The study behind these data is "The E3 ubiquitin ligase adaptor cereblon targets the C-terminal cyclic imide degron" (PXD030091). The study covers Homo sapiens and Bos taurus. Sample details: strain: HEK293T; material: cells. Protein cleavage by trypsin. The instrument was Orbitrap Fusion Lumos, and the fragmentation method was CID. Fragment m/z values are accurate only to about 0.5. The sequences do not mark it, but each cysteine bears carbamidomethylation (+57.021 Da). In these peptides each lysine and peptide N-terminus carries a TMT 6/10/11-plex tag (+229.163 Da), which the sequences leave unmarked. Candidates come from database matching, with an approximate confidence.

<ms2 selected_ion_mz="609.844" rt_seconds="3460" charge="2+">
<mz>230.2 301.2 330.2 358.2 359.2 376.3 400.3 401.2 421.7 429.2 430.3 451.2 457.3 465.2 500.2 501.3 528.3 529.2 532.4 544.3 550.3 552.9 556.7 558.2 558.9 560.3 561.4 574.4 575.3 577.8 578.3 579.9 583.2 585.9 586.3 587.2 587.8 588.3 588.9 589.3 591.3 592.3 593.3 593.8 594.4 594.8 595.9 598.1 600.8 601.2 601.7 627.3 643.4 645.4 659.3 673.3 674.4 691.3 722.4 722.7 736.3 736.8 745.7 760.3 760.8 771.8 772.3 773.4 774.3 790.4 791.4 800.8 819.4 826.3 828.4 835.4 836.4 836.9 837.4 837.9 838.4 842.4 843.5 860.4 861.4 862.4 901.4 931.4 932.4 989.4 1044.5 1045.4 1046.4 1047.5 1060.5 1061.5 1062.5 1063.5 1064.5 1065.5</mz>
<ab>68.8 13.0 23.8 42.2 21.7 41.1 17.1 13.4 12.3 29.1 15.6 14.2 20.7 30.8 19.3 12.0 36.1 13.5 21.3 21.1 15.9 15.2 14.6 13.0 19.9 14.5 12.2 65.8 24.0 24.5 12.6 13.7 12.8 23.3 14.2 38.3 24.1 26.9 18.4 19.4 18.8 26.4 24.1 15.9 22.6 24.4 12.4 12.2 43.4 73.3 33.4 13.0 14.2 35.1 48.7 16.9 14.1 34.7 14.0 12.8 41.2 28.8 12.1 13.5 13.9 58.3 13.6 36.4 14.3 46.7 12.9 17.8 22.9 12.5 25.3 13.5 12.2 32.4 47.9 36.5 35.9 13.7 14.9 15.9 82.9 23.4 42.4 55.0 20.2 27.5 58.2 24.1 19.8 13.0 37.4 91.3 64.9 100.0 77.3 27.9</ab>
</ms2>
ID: QAVMNSALR
Probability: 99%
Explained intensity: 27%
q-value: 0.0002
Precursor neutral mass: 1217.673 Da
Explained peaks:
  861.4 y8
  1044.5 b8
  931.4 b7
  659.3 b4
  790.4 y7
  600.8 precursor-H2O++
  358.2 b1
  773.4 b5
  528.3 b3
  691.3 y6
  429.2 b2
  1045.4 b8 isotope
  330.2 a1
  862.4 y8 isotope
  359.2 y3
  932.4 b7 isotope
  500.2 a3
  673.3 y6-H2O
  860.4 b6
  560.3 y5
  774.3 b5 isotope
  842.4 b6-H2O
  529.2 b3 isotope
  791.4 y7 isotope